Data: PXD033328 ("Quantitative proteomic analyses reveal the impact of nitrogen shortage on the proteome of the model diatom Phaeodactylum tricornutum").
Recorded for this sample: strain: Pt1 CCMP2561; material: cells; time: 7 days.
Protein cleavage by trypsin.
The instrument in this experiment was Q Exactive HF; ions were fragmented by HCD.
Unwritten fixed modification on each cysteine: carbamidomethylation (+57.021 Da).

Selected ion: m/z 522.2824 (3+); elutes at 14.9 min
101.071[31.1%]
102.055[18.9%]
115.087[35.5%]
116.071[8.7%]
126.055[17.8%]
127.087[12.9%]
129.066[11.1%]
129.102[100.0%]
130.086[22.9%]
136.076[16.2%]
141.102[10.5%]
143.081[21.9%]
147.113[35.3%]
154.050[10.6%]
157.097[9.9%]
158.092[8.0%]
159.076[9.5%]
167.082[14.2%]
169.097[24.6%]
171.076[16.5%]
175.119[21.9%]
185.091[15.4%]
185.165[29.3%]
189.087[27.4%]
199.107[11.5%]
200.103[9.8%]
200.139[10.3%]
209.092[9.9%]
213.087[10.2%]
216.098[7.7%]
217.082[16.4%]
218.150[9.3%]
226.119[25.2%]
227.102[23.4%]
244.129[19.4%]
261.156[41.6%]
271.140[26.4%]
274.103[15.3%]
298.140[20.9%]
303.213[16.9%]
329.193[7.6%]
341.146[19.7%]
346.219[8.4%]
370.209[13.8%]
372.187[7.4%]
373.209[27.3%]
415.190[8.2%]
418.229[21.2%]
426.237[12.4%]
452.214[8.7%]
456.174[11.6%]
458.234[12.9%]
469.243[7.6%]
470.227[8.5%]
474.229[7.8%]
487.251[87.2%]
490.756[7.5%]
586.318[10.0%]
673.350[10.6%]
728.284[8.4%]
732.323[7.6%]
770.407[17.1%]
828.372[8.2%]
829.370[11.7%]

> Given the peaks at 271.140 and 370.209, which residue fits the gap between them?
Taking the difference yields 99.069, in agreement with valine (V), residue mass 99.068.

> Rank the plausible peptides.
AAQVKPAEPSVPENK, probability 99%

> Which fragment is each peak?
Q immonium = 101.071, E immonium = 102.055, a2 = 115.087, y1-H2O = 129.102, y1-NH3 = 130.086, b2 = 143.081, y1 = 147.113, y4++ = 244.129, y2 = 261.156, b3 = 271.140, internal-PAE = 298.140, internal-PEN = 341.146, b4 = 370.209, y3-H2O = 372.187, internal-KPAE = 426.237, y4-H2O = 469.243, y4-NH3 = 470.227, y4 = 487.251, y5 = 586.318, y6 = 673.350, y7 = 770.407